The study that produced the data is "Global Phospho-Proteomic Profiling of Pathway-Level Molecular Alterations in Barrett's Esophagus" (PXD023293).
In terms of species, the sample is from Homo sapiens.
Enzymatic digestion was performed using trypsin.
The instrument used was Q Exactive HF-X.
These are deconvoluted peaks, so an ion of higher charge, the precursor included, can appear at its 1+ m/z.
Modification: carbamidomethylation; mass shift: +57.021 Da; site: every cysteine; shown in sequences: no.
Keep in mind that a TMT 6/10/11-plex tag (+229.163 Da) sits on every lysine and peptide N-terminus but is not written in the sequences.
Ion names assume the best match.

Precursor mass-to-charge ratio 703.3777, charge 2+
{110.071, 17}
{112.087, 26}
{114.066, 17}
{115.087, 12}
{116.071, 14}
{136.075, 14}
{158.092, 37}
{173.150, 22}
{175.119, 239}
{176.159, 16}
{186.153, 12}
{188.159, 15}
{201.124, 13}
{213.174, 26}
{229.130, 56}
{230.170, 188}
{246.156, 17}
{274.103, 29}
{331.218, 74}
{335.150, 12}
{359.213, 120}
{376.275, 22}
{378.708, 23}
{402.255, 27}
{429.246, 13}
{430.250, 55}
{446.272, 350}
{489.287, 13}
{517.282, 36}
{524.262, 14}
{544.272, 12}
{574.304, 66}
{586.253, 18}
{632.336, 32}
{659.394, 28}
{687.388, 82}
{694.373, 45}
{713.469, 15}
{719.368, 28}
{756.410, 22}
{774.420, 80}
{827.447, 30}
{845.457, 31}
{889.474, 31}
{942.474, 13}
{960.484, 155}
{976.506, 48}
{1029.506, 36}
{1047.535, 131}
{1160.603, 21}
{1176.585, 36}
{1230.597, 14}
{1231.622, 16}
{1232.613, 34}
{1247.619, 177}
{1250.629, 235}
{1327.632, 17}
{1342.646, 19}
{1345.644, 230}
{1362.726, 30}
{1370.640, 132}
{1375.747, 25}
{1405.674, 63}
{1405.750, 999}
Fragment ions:
ion	m/z
precursor	1405.750
y4	446.272
y1	175.119
cleaved tag	230.170
b8	960.484
b1	359.213
b5	687.388
b6	774.420
a1	331.218
b4	574.304
y2-NH3	229.130
b2	430.250
y10	976.506
precursor-H2O 2+	694.373
y1-NH3	158.092
b9-H2O	1029.506
b3	517.282
y6	632.336
b7	845.457
y9	889.474
b7-H2O	827.447
internal SAD	274.103
y7	719.368
a5	659.394
a2	402.255
imm. R-NH3	112.087
b6-H2O	756.410
b10	1160.603
y2	246.156
b8-H2O	942.474
y4-NH3	429.246
internal LS	201.124
a3	489.287
y5-NH3	544.272
Best match: EASGLSADSLAR
How sure: 0.99
Modified residues: only the fixed ones | Chemical formula: C55[13C]4H101N16[15N]O22 | Calculated monoisotopic mass: 1404.7412 Da | Matched intensity: 68% | Backbone bonds with an ion: 10 of 11 | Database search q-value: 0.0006 | Organism: Homo sapiens | Measured neutral mass: 1404.741 Da | Order not fixed by the main ion series: S9-L10